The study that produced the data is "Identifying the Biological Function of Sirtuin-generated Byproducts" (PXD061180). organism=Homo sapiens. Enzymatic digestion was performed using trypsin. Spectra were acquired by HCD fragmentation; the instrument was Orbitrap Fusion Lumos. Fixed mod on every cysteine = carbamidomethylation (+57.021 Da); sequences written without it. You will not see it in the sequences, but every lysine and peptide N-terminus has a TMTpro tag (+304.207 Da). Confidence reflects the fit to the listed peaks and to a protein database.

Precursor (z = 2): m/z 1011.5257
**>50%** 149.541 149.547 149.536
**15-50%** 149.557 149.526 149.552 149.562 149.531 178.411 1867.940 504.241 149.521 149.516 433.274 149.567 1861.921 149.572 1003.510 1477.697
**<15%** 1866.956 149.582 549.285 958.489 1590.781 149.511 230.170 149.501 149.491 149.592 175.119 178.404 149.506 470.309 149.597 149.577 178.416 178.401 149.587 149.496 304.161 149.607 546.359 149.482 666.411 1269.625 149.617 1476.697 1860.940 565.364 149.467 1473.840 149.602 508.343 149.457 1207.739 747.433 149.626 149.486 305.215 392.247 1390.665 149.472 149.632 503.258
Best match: QISNLQQSISDAEQ[Deamidated]R
P(correct): 0.70
Alternative assignments: anything else, probability 0.30
Neutral mass: 2021.037 Da
Peak identities:
175.119,y_1
304.161,y_2
305.215,tag ion
433.274,b_1
504.241,y_4
546.359,b_2
747.433,b_4
1476.697,y_13